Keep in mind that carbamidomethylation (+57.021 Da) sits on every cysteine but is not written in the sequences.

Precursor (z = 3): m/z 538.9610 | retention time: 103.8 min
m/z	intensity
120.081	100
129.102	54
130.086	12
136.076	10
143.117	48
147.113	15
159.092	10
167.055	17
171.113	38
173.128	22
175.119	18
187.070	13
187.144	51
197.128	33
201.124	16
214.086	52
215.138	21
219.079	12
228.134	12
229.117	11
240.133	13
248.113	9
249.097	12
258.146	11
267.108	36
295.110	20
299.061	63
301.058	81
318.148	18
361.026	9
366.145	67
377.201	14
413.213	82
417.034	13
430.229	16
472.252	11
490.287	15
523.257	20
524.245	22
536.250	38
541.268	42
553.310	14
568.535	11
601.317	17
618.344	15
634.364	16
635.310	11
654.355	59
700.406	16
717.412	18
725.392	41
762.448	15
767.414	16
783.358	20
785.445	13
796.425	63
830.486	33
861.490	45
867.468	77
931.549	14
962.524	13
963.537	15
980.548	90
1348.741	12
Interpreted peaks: 147.113 (y1 +K); 413.213 (y3 +HE); 541.268 (y4 +Q); 654.355 (y5 +L); 725.392 (y6 +A); 796.425 (y7 +A); 867.468 (y8 +A); 980.548 (y9 +L); 171.113 (b2 +VA); 536.250 (b5 +FM[Oxidation]A); 635.310 (b6 +V); 129.102 (y1-H2O); 130.086 (y1-NH3); 258.146 (y2-H2O); 523.257 (y4-H2O); 524.245 (y4-NH3); 962.524 (y9-H2O); 963.537 (y9-NH3); 472.252 (b5-CH4SO); 143.117 (a2); 219.079 (int(M[Oxidation]A)); 249.097 (int(HE-H2O)); 267.108 (int(HE)); 295.110 (int(FM[Oxidation])); 318.148 (int(M[Oxidation]AV)); 366.145 (int(AFM[Oxidation])); 120.081 (immonium F)
Rank 1: VAFM[Oxidation]AVLAAALQHEK
Certainty: 0.99
Other possibilities: nothing close
Elemental formula: C73H119N19O20S | Monoisotopic mass: 1613.8599 Da | Cleavages seen: 10 of 14 | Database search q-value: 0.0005 | Species: Mytilus edulis

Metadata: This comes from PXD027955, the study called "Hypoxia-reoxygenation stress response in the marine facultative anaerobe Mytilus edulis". The analysed material came from Mytilus edulis. The sample: material: digestive gland mitochondria; extract: phosphoprotein enrichment; treatment: hypoxia-reoxygenation (10 min anoxia, 15 min reoxygenation). Proteins were digested with trypsin. Measured on Q Exactive.